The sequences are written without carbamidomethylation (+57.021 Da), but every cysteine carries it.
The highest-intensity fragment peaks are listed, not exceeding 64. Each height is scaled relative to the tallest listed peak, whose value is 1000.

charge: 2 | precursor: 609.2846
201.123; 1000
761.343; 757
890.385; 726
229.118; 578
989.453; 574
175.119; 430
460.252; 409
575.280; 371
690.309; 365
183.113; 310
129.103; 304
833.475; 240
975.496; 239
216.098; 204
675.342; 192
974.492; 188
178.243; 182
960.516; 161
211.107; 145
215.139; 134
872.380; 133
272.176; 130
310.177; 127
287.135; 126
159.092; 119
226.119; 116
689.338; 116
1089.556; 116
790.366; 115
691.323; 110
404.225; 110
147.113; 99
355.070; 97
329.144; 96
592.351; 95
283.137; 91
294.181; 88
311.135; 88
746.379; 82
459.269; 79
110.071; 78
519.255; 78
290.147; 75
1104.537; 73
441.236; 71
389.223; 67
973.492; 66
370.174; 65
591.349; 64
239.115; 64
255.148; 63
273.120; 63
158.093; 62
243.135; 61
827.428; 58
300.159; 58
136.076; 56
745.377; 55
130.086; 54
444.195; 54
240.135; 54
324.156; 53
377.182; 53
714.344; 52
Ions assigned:
* 158.093 = y1-NH3
* 175.119 = y1
* 201.123 = a2
* 211.107 = b2-H2O
* 229.118 = b2
* 273.120 = y2-NH3
* 290.147 = y2
* 310.177 = b3-H2O
* 460.252 = y4
* 575.280 = y5
* 690.309 = y6
* 761.343 = y7
* 872.380 = y8-H2O
* 890.385 = y8
* 989.453 = y9
Best match: EVVEADDAVDR (confidence 99%)
PTMs: none
Formula: C49H80N14O22
Theoretical neutral mass: 1216.5572 Da
Precursor mass error: -2.1 ppm
Backbone bonds with an ion: 8 of 10
Neutral mass: 1216.555 Da
Probably co-isolated: WIHTHDNMDGVDQTR [z=3] - y3 404.225, y4 519.255, y6 675.342, b6 790.366

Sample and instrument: Organism(s): Moorella thermoacetica ATCC 39073. Conditions of this sample: strain: ATCC 39073. Digestion protease: trypsin. How were the spectra acquired? On Orbitrap Fusion Lumos, using HCD.